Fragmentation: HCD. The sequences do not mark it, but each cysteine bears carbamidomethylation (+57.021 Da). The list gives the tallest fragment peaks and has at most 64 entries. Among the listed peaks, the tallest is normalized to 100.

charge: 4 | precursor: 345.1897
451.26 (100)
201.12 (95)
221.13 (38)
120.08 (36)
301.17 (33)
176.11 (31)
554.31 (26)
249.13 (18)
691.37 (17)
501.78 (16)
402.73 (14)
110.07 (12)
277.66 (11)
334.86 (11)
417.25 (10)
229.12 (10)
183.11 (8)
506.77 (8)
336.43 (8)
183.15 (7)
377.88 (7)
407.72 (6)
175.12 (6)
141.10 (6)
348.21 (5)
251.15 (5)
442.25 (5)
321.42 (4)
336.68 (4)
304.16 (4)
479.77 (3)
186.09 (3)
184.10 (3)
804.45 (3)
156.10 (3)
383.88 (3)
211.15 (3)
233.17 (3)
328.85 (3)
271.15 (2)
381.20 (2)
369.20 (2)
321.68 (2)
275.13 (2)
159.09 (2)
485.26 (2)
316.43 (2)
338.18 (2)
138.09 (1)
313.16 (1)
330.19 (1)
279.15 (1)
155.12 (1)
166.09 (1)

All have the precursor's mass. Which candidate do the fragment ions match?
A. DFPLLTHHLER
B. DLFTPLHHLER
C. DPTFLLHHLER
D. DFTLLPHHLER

B, that is, DLFTPLHHLER. Matched b and y fragment ions: 6 for A, 14 for B, 8 for C and 8 for D.

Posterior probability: 0.99
Assigned peaks: 110.07 -> H immonium, 120.08 -> F immonium, 175.12 -> y(1), 183.15 -> internal PL-CO, 201.12 -> a(2), 211.15 -> internal PL, 221.13 -> internal FT-CO, 229.12 -> b(2), 249.13 -> internal FT, 251.15 -> internal LH, 275.13 -> internal HH, 277.66 -> y(4)++, 301.17 -> y(7)+++, 304.16 -> y(2), 316.43 -> y(10)++++, 334.86 -> y(8)+++, 348.21 -> internal PLH, 383.88 -> y(9)+++, 402.73 -> y(6)++, 417.25 -> y(3), 442.25 -> y(7)-H2O++, 451.26 -> y(7)++, 485.26 -> internal PLHH, 501.78 -> y(8)++, 554.31 -> y(4), 691.37 -> y(5), 804.45 -> y(6)